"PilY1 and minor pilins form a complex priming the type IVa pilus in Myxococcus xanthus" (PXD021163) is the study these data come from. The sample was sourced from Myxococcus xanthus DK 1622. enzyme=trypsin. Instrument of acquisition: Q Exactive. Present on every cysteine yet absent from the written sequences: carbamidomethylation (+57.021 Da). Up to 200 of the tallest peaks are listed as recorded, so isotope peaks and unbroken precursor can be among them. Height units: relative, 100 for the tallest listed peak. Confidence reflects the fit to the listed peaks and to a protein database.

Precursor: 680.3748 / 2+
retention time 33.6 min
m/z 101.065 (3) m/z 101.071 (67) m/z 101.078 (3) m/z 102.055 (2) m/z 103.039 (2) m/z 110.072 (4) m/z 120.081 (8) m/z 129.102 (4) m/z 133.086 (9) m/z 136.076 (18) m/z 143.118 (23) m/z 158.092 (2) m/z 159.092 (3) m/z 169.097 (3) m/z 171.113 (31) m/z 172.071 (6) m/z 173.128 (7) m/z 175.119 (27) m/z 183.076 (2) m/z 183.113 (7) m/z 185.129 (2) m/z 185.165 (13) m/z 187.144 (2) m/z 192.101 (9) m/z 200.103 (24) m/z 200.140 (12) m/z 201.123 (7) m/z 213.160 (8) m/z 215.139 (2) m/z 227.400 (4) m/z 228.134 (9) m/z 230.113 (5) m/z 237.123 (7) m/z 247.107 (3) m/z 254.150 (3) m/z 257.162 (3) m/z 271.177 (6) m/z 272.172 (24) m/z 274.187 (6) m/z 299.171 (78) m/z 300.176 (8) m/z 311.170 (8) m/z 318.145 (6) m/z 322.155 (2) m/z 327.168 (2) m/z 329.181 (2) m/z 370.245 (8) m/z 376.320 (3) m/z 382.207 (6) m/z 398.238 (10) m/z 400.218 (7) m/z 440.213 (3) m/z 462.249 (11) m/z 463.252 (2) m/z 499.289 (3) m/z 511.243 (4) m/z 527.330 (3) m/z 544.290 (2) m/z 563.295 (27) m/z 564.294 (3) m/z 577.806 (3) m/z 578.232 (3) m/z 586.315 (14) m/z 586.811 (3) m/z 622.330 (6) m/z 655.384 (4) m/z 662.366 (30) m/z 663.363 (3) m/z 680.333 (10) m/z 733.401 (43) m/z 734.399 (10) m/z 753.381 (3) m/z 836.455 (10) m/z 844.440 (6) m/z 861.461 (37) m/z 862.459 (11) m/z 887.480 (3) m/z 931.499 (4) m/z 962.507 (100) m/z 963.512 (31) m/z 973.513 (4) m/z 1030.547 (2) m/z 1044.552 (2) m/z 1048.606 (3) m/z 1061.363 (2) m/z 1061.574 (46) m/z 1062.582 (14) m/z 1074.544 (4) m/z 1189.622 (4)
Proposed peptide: VAQVTQAVTGMVR
How sure: high
Modified residues: none
Chemical formula: C57H102N18O18S
Calculated monoisotopic mass: 1358.7340 Da
Matched intensity: 76%
Backbone bonds with an ion: 10 of 12
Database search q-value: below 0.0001
Protein: Methyl-accepting chemotaxis protein (MXAN_6962, Q1CWZ6)
Fragment matches:
175.119 y1
274.187 y2
462.249 y4
563.295 y5
662.366 y6
733.401 y7
861.461 y8
962.507 y9
1061.574 y10
171.113 b2
299.171 b3
398.238 b4
499.289 b5
158.092 y1-NH3
257.162 y2-NH3
844.440 y8-NH3
1044.552 y10-NH3
586.315 y11-H2O²⁺
622.330 y12-NH3²⁺
143.118 a2
271.177 a3
370.245 a4
173.128 internal VT-CO
183.113 internal VT-H2O
200.103 internal AQ
200.140 internal QV-CO
201.123 internal VT
228.134 internal QV
230.113 internal TQ
311.170 internal QVT-H2O
329.181 internal QVT
400.218 internal AQVT
101.071 imm. Q
300.176 b3 isotope
463.252 y4 isotope
564.294 y5 isotope
734.399 y7 isotope
862.459 y8 isotope
963.512 y9 isotope
1062.582 y10 isotope